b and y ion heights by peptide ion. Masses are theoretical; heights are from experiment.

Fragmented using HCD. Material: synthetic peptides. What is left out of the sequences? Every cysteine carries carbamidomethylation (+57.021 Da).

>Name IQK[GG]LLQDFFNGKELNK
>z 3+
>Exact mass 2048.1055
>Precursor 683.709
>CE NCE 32
#Peak m/z	intensity	Ion
147.1128	39.0	y1
242.1499	100.0	b2
261.1557	51.0	y2
344.7030	17.0	y6++
355.7316	5.0	b5++
374.2398	34.0	y3
401.7245	9.0	y7++
419.7609	6.0	b6++
475.2587	13.0	y8++
477.2744	17.0	b7++
484.2878	78.0	b3
503.2824	40.0	y4
548.7929	22.0	y9++
597.3719	54.0	b4
606.3064	14.0	y10++
631.3774	12.0	y5
670.3357	14.0	y11++
688.3988	81.0	y6
710.4559	29.0	b5
726.8777	33.0	y12++
783.4197	36.0	y13++
802.4418	53.0	y7
838.5145	7.0	b6
904.4887	59.0	y14++
949.5101	40.0	y8
952.0073	6.0	b15++
953.5414	33.0	b7
968.5180	10.0	y15++
1096.5786	18.0	y9
1100.6099	18.0	b8
1211.6055	30.0	y10
1339.6641	9.0	y11
1452.7482	9.0	y12

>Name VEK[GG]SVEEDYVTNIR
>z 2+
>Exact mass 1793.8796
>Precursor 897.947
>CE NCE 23
#Peak m/z	intensity	Ion
175.1190	11.0	y1
229.1183	3.0	b2
288.2030	7.0	y2
402.2459	14.0	y3
471.2562	43.0	b3
503.2936	38.0	y4
558.2882	19.0	b4
602.3621	16.0	y5
657.3566	23.0	b5
765.4254	20.0	y6
783.8915	100.0	y12++
786.3992	15.0	b6
848.4128	23.0	y13++
880.4523	34.0	y7
915.4418	14.0	b7
1009.4949	32.0	y8
1030.4688	13.0	b8
1138.5375	64.0	y9
1193.5321	9.0	b9
1237.6060	30.0	y10
1292.6005	19.0	b10
1324.6379	65.0	y11
1393.6482	5.0	b11
1507.6910	3.0	b12
1566.7759	3.0	y12
1620.7751	4.0	b13

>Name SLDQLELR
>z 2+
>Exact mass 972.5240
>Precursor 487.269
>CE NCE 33
#Peak m/z	intensity	Ion
175.1190	11.0	y1
201.1234	24.0	b2
288.2030	19.0	y2
316.1503	5.0	b3
417.2456	16.0	y3
530.3297	25.0	y4
658.3882	31.0	y5
773.4152	100.0	y6

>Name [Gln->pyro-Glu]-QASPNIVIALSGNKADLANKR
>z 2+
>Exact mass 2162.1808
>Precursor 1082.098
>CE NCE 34
#Peak m/z	intensity	Ion
175.1190	13.0	y1
270.1085	3.0	b3
303.2139	4.0	y2
367.1612	2.0	b4
417.2568	4.0	y3
481.2041	52.0	b5
488.2939	5.0	y4
587.3204	4.0	y11++
594.2882	100.0	b6
601.3780	42.0	y5
643.8624	3.0	y12++
679.3810	7.0	y13++
693.3566	22.0	b7
716.4050	8.0	y6
735.9230	7.0	y14++
785.4572	5.0	y15++
787.4421	9.0	y7
806.4407	8.0	b8
841.9992	1.0	y16++
877.4778	3.0	b9
915.5370	6.0	y8
947.5471	4.0	y18++
1029.5800	3.0	y9
1086.6014	19.0	y10
1173.6334	35.0	y11
1286.7175	24.0	y12
1357.7546	43.0	y13
1470.8387	37.0	y14
1562.8173	2.0	b16
1569.9071	22.0	y15
1682.9912	2.0	y16

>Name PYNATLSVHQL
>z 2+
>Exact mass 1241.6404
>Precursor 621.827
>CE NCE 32
#Peak m/z	intensity	Ion
132.1019	3.0	y1
260.1605	21.0	y2
261.1234	69.0	b2
375.1663	70.0	b3
397.2194	100.0	y3
446.2034	25.0	b4
492.2509	14.0	b9++
496.2878	12.0	y4
547.2511	8.0	b5
556.2802	11.0	b10++
583.3198	42.0	y5
660.3351	6.0	b6
696.4039	31.0	y6
747.3672	6.0	b7
797.4516	42.0	y7
846.4356	2.0	b8
868.4887	33.0	y8
982.5316	85.0	y9
1111.5531	2.0	b10
1145.5950	34.0	y10

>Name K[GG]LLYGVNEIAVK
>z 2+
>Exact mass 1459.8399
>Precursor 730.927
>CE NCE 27
#Peak m/z	intensity	Ion
147.1128	11.0	y1
246.1812	7.0	y2
317.2183	13.0	y3
356.2292	33.0	b2
430.3024	7.0	y4
469.3133	59.0	b3
516.2797	5.0	b8++
559.3450	2.0	y5
608.3402	3.0	b10++
632.3766	21.0	b4
673.3879	12.0	y6
689.3981	3.0	b5
772.4564	6.0	y7
788.4665	8.0	b6
829.4778	52.0	y8
902.5094	3.0	b7
992.5411	86.0	y9
1031.5520	7.0	b8
1105.6252	100.0	y10
1144.6361	6.0	b9
1215.6732	8.0	b10
1218.7092	15.0	y11
1314.7416	6.0	b11

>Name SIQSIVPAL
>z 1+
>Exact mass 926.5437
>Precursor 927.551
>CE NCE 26
#Peak m/z	intensity	Ion
201.1234	13.0	b2
300.1918	82.6	y3
329.1819	63.0	b3
399.2602	60.9	y4
416.2140	50.0	b4
529.2980	89.1	b5
628.3665	100.0	b6
725.4192	4.3	b7
796.4564	4.3	b8

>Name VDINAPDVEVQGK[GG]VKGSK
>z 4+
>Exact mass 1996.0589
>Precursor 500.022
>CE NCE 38
#Peak m/z	intensity	Ion
147.1128	49.0	y1
215.1026	52.0	b2
234.1448	14.0	y2
291.1663	61.0	y3
328.1867	19.0	b3
380.7374	13.0	y6++
409.2481	23.0	y7++
419.2613	50.0	y4
442.2296	18.0	b4
473.2774	22.0	y8++
495.6071	11.0	y13+++
513.2667	54.0	b5
518.3297	42.0	y5
522.8116	41.0	y9++
557.3004	3.0	y15+++
587.3329	20.0	y10++
636.8671	16.0	y11++
694.3806	12.0	y12++
725.3464	13.0	b7
742.9070	26.0	y13++
760.4676	20.0	y6
778.4255	4.0	y14++
817.4890	100.0	y7
824.4149	4.0	b8
882.4680	11.0	b16++
945.5476	34.0	y8
1044.6160	26.0	y9
1173.6586	14.0	y10

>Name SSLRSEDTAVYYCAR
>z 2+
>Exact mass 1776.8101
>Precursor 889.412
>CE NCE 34
#Peak m/z	intensity	Ion
175.0713	9.0	b2
175.1190	48.0	y1
246.1561	12.0	y2
288.1554	2.0	b3
406.1867	14.0	y3
438.7065	3.0	b8++
444.2565	25.0	b4
474.2251	6.0	b9++
523.7593	4.0	b10++
531.2885	4.0	b5
569.2501	19.0	y4
605.2910	2.0	b11++
660.3311	14.0	b6
732.3134	32.0	y5
745.8383	6.0	y12++
775.3581	100.0	b7
802.3803	7.0	y13++
831.3818	18.0	y6
845.8963	2.0	y14++
876.4058	7.0	b8
902.4189	26.0	y7
947.4429	25.0	b9
1003.4666	94.0	y8
1046.5112	38.0	b10
1118.4935	26.0	y9
1209.5746	22.0	b11
1247.5361	15.0	y10
1334.5681	44.0	y11
1372.6379	9.0	b12
1532.6686	3.0	b13
1603.7057	3.0	b14